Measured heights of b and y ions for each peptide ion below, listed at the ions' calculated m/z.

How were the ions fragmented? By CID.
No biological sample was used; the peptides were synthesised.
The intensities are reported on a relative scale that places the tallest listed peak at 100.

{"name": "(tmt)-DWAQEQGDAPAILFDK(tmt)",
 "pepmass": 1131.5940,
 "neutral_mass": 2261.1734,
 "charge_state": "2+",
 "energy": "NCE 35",
 "ms2": {"1103.666": [100, "y8"], "1159.522": [82, "b8"], "1032.629": [41, "y7"], "1230.559": [27, "b9"], "376.276": [26, "y1"], "859.415": [19, "b5"], "1886.912": [19, "b15"], "751.455": [18, "y4"], "638.371": [15, "y3"], "1275.715": [15, "y10"], "730.372": [14, "b4"], "987.473": [14, "b6"], "1511.733": [13, "b12"], "1044.495": [9, "b7"], "1624.817": [9, "b13"], "602.314": [8, "b3"], "864.539": [8, "y5"], "1403.773": [8, "y11"], "1218.693": [7, "y9"], "1532.816": [7, "y12"], "491.303": [6, "y2"], "935.576": [6, "y6"], "1398.649": [6, "b11"], "830.941": [5, "y13^2"], "702.390": [3, "y11^2"], "959.499": [3, "y15^2"], "1771.885": [3, "b14"], "1660.874": [2, "y13"], "766.912": [1, "y12^2"], "866.459": [1, "y14^2"], "1327.612": [1, "b10"]}}

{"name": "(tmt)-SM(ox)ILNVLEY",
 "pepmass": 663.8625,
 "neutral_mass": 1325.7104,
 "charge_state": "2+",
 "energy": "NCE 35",
 "ms2": {"903.517": [100, "b6"], "1016.601": [63, "b7"], "690.406": [33, "b4"], "804.449": [33, "b5"], "424.208": [22, "y3"], "311.124": [19, "y2"], "577.322": [15, "b3"], "637.319": [15, "y5"], "464.238": [7, "b2"], "523.276": [7, "y4"], "1145.644": [7, "b8"], "750.403": [4, "y6"]}}

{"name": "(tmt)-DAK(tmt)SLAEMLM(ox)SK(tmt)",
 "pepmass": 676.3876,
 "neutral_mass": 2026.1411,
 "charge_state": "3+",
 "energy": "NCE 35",
 "ms2": {"587.348": [100, "b7^2"], "652.868": [84, "b8^2"], "709.410": [56, "b9^2"], "522.826": [31, "b6^2"], "463.308": [28, "y2"], "487.308": [26, "b5^2"], "610.343": [26, "y3"], "782.928": [25, "b10^2"], "376.276": [15, "y1"], "723.427": [14, "y4"], "854.468": [14, "y5"], "841.983": [10, "y11^2"], "345.197": [9, "b1"], "826.444": [7, "b11^2"], "430.766": [5, "b4^2"], "983.510": [5, "y6"], "1054.547": [5, "y7"], "387.250": [4, "b3^2"], "1173.688": [4, "b7"], "773.492": [3, "b3"], "806.464": [3, "y10^2"], "1044.645": [3, "b6"], "416.234": [2, "b2"], "584.319": [2, "y8^2"], "860.524": [2, "b4"], "973.608": [2, "b5"], "1304.728": [2, "b8"], "427.737": [1, "y5^2"], "627.835": [1, "y9^2"]}}

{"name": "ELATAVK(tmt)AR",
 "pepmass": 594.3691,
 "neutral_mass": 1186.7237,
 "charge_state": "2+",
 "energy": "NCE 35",
 "ms2": {"585.324": [100, "b6"], "529.848": [42, "y8^2"], "473.306": [16, "y7^2"], "1013.619": [16, "b8"], "945.604": [12, "y7"], "874.567": [11, "y6"], "507.313": [9, "b8^2"], "702.482": [9, "y4"], "773.519": [9, "y5"], "437.787": [8, "y6^2"], "603.414": [6, "y3"], "175.119": [5, "y1"], "486.256": [5, "b5"], "942.582": [4, "b7"], "387.263": [3, "y5^2"], "243.134": [3, "b2"], "351.745": [3, "y4^2"], "246.156": [2, "y2"], "471.795": [2, "b7^2"], "314.171": [2, "b3"], "415.219": [2, "b4"], "1058.688": [1, "y8"]}}

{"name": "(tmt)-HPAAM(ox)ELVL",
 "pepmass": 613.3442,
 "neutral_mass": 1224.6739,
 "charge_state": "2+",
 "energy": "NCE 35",
 "ms2": {"498.263": [100, "b7^2"], "547.797": [91, "b8^2"], "441.721": [23, "b6^2"], "367.229": [4, "b1"], "995.518": [3, "b7"], "377.199": [2, "b5^2"], "535.319": [2, "b3"], "859.459": [2, "y8"], "882.434": [2, "b6"], "753.392": [1, "b5"]}}